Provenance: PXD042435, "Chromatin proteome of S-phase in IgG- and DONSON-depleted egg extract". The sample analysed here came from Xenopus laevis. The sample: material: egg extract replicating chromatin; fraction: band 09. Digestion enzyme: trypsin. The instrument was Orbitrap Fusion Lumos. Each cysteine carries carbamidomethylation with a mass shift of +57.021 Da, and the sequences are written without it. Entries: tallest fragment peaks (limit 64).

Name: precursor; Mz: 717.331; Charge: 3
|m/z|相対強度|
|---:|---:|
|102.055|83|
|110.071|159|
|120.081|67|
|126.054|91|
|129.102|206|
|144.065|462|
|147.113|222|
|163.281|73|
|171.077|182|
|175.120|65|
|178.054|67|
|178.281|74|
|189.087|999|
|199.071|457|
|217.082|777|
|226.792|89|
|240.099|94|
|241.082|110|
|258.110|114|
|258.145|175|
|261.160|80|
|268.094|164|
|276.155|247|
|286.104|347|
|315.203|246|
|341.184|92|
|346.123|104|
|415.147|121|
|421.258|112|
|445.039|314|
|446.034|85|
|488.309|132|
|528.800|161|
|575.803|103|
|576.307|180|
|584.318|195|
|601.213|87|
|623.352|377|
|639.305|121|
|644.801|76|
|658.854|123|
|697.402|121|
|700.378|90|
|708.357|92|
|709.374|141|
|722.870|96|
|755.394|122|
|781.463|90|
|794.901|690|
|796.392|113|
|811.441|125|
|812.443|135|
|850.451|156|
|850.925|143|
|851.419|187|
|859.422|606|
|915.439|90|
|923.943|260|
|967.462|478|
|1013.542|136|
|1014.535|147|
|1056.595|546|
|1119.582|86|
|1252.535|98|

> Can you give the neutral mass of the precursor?
It is 2148.971 Da, since (m/z − 1.00728) × 3 gives that value.

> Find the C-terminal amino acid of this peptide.
Lysine (K)

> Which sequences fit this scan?
DTSEEGSEMQPDKVELVEK (prob. 0.99)

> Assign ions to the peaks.
- imm E, 102.055
- y1-H2O, 129.102
- y1, 147.113
- a2, 189.087
- b2-H2O, 199.071
- b2, 217.082
- y2-H2O, 258.145
- y2, 276.155
- b3-H2O, 286.104
- internal PDK, 341.184
- internal SEE, 346.123
- b4-H2O, 415.147
- y4, 488.309
- y9++, 528.800
- y10-NH3++, 584.318
- b6-H2O, 601.213
- y12++, 722.870
- y14++, 794.901
- y15++, 859.422
- y16++, 923.943
- y17++, 967.462
- y9, 1056.595

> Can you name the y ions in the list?
y1, y2, y4, y9, y12, y14, y15, y16 and y17.

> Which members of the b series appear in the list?
b2.

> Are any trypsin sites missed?
missed=1; after K13.